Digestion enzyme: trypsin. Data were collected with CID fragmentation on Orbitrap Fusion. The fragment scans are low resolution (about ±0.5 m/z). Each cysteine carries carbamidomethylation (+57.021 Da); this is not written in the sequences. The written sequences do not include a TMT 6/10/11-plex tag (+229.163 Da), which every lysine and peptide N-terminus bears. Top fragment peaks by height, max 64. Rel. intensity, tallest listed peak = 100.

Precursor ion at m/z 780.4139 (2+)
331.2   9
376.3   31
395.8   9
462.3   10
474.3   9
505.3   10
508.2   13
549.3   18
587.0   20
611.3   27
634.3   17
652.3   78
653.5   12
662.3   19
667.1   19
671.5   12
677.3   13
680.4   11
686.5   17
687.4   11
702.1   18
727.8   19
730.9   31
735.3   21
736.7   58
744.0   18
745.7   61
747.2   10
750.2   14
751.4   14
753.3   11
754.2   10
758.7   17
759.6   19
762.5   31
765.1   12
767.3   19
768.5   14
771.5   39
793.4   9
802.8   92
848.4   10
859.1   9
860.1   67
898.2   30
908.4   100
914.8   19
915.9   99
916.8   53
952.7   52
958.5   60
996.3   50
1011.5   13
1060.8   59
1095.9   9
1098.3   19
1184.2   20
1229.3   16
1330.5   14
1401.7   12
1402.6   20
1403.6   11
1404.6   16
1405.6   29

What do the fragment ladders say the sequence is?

The neutral mass of the precursor (m/z 780.4139, 2+) is 1558.813 Da.

y series, C-terminal residue first, counted from water plus a proton (19.018):
y1 376.3: +357.3 = K(+229.16)
y2 505.3: +129.0 = E
y3 652.3: +147.0 = F
y4 767.3: +115.0 = D
y5 898.2: +130.9 = M
y6 1011.5: +113.3 = L/I
y7 1098.3: +86.8 = S
y8 1229.3: +131.0 = M
Difference between MH+ and the last y ion: 330.5 = T with the terminal +229.16

Here is the b series, read from the N-terminus and starting from a proton (1.007):
b1 331.2: +330.2 = T with the terminal +229.16
b2 462.3: +131.1 = M
b3 549.3: +87.0 = S
b4 662.3: +113.0 = L/I
b5 793.4: +131.1 = M
b6 908.4: +115.0 = D
Final b -> MH+ less water: 633.4 = an unassigned stretch

The spectrum matches TMSIMDFEK, whose calculated mass is 1558.814 Da. These steps cannot tell L from I.

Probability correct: 99%
Fragment matches: 331.2: b1 | 376.3: y1 | 462.3: b2 | 505.3: y2 | 549.3: b3 | 634.3: y3-H2O or a4 | 652.3: y3 | 653.5: y3 iso1 | 662.3: b4 | 767.3: y4 | 771.5: parent-H2O 2+ | 793.4: b5 | 898.2: y5 | 908.4: b6 | 1011.5: y6 | 1098.3: y7 | 1229.3: y8